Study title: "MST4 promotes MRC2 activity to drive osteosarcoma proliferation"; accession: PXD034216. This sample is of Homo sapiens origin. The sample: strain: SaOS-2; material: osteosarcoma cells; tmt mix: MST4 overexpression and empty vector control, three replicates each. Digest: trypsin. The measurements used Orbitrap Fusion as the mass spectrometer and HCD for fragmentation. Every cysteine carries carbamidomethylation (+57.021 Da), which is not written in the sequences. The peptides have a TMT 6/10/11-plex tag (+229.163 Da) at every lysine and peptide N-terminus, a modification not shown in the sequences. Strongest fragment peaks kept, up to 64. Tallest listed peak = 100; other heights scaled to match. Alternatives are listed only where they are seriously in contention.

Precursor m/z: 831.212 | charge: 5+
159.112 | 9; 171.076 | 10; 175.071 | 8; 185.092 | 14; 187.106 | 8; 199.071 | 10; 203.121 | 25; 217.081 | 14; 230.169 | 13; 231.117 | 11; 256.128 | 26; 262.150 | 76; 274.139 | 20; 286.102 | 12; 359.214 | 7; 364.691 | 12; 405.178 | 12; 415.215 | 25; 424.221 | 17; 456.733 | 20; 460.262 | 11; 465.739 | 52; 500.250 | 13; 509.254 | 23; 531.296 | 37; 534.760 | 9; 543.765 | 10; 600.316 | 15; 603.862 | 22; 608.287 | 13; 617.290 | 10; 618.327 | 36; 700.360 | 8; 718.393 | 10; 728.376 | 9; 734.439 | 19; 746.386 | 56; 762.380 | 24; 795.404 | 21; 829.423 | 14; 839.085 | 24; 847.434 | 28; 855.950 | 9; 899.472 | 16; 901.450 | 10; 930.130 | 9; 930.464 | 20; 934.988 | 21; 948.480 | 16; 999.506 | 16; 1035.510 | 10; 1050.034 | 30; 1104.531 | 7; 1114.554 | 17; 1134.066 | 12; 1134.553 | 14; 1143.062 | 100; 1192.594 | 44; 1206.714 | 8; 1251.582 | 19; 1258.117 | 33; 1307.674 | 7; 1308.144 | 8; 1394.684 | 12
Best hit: ETASQTTSSEISSVMVGETEASSSSQDKDKDSR
Probability correct: 99%
Molecular formula: C159[13C]12H286N43[15N]3O70S | Theoretical neutral mass: 4151.0268 Da | Matched intensity: 79% | Bonds covered: 22 of 32 | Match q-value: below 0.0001 | Protein: Serine/threonine-protein phosphatase 4 regulatory subunit 2 (PPP4R2, Q9NY27) | Species: Homo sapiens | Measured neutral mass: 4151.024 Da | Stretches of unproven order: S9-E10, S12-V14, S23-D27, K28-D29, K30-D31, S32-R33
Fragment matches: int(SV-CO) at 159.112, int(SS) at 175.071, int(SV) at 187.106, int(SE-H2O) at 199.071, int(VM-CO) at 203.121, int(SE) at 217.081, cleaved tag at 230.169, int(VM) at 231.117, int(SSV-H2O) at 256.128, y2+ at 262.150, int(SSV) at 274.139, b1+ at 359.214, int(SSVM) at 405.178, b2+ at 460.262, b3+ at 531.296, b4-H2O+ at 600.316, y6++ at 603.862, b4+ at 618.327, y15+++ at 700.360, a5+ at 718.393, b5-H2O+ at 728.376, y4+ at 734.439, b5+ at 746.386, y17+++ at 762.380, y18+++ at 795.404, b6-H2O+ at 829.423, y19+++ at 839.085, b6+ at 847.434, y11++ at 855.950, y12++ at 899.472, y22+++ at 930.130, b7-H2O+ at 930.464, y13++ at 934.988, b7+ at 948.480, y14++ at 999.506, b8+ at 1035.510, y15++ at 1050.034, b9-H2O+ at 1104.531, y16++ at 1114.554, y17-H2O++ at 1134.066, y17-NH3++ at 1134.553, y17++ at 1143.062, y18++ at 1192.594, y6+ at 1206.714, b10+ at 1251.582, y19++ at 1258.117, y22++ at 1394.684